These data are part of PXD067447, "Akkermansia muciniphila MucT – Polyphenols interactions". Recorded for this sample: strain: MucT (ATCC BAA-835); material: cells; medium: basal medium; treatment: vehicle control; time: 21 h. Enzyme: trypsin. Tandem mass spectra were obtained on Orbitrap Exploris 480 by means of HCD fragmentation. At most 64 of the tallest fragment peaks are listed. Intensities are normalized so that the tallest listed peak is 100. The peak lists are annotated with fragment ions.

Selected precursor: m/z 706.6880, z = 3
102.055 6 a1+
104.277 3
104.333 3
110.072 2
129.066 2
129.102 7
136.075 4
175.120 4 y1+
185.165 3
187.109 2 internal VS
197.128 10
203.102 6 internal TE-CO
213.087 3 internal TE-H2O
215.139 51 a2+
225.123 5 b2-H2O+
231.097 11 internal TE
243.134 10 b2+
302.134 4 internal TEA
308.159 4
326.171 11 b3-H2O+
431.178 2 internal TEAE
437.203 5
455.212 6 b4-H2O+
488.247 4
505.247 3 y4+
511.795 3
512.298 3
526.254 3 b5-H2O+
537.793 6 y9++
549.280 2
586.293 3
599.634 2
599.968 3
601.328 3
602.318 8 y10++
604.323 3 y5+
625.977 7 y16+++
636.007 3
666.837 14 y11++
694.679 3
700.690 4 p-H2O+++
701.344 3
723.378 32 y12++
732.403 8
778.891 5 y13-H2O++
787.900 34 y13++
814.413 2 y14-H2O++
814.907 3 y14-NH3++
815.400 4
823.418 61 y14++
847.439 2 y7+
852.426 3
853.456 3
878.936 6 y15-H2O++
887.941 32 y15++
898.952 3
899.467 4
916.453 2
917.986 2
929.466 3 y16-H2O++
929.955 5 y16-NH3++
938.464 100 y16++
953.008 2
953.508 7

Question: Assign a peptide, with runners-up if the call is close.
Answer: {"EITEAELEEARDKVSWGR": "99%"}